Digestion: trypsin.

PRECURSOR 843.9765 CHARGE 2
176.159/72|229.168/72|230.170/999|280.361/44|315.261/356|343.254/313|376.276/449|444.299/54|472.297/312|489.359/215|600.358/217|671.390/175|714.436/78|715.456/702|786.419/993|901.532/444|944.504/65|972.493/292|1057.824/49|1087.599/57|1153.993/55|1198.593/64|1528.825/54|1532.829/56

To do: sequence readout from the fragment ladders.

Charge 2+ and m/z 843.9765 put the neutral mass of the precursor at 1685.938 Da.

Starting from water plus a proton (19.018), the y series reads from the C-terminus:
y1 376.276: +357.258 = K(+229.16)
y2 489.359: +113.083 = L/I
y4 715.456: +226.097 = a gap that could be E + P
y5 901.532: +186.076 = W
y 1087.599: +186.067 = a gap that could be W, or A + D, or E + G
The last y ion falls 599.35 short of MH+, which corresponds to residues left unassigned

b series read N-terminus first; origin at a proton (1.007):
b1 343.254: +342.247 = L/I with the terminal +229.16
b2 472.297: +129.043 = E
b3 600.358: +128.061 = Q
b4 671.390: +71.032 = A
b5 786.419: +115.029 = D
b6 972.493: +186.074 = W
b8 1198.593: +226.100 = a gap that could be E + P
End of the b ladder to MH+ - H2O: 470.34 = a gap that could be K(+229.16) + L/I

Putting the steps together: (+229.16)-LEQADW<gap 226.100>LK(+229.16). This is not a full sequence. Any L could be I.

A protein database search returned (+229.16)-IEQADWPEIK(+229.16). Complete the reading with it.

PE weighs 226.095, for the gap of 226.100.
Whole peptide: calculated 1685.939 Da, measured 1685.938.

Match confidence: secure
Labelled peaks: whole tag = 230.170; b5 = 786.419; y4 = 715.456; y1 = 376.276; y5 = 901.532; a1 = 315.261; b1 = 343.254; b2 = 472.297; b6 = 972.493; b3 = 600.358; y2 = 489.359; b4 = 671.390; a6 = 944.504; b8 = 1198.593; y7 = 1087.599; a2 = 444.299